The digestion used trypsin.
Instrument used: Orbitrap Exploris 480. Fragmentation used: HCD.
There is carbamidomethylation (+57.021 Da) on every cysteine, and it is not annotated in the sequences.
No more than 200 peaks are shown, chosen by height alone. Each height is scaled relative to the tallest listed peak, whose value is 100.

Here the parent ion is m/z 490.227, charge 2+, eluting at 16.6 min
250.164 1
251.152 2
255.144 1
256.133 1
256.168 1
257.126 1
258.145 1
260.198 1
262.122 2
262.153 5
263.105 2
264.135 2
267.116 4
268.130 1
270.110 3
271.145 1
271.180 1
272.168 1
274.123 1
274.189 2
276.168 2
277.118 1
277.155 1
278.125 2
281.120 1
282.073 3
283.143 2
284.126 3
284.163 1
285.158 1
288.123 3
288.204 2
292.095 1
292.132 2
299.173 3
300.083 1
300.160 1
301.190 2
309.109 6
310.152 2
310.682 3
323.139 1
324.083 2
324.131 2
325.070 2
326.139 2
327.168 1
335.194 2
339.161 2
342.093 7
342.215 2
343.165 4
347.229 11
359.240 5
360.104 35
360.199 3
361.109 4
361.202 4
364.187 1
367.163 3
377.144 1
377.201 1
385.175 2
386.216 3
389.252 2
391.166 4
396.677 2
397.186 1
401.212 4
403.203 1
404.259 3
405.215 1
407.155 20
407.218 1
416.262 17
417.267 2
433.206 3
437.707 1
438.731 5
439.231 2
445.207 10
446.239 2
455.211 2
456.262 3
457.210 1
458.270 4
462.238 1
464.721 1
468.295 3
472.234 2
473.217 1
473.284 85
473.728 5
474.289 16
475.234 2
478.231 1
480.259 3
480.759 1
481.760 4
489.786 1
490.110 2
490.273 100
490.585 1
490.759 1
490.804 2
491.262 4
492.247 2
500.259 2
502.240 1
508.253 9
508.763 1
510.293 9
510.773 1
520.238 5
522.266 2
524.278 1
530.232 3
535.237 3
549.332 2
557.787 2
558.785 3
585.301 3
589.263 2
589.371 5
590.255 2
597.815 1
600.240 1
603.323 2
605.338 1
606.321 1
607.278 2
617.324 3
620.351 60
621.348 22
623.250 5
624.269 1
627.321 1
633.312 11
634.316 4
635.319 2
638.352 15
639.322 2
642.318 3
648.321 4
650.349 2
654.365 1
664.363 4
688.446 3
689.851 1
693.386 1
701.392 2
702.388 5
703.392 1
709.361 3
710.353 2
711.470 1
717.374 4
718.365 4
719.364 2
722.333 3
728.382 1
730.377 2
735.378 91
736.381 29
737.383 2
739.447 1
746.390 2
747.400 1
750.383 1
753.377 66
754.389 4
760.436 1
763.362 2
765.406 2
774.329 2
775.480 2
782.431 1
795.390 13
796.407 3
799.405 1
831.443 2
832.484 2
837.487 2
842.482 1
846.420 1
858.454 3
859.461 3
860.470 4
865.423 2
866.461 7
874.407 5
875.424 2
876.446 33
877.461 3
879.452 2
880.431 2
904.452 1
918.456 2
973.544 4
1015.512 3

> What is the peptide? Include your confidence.
DEDFGGLAR (0.99)

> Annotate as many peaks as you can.
DF internal (263.105) | GGLA internal (299.173) | y6^2 (310.682) | b3-H2O (342.093) | y3-NH3 (342.215) | y3 (359.240) | b3 (360.104) | b3+i (361.109) | DFGG internal (377.144) | y4 (416.262) | y4+i (417.267) | y5 (473.284) | y5+i (474.289) | y6-NH3 (603.323) | y6 (620.351) | y7-H2O (717.374) | y7 (735.378) | y7+i (736.381) | y7+2i (737.383)
Probably mixed in: NLDQYISK, charge 2, m/z 490.76; its peaks: y3 (347.229) | y4 (510.293) | y5 (638.352) | y6 (753.377) | y7 (866.461)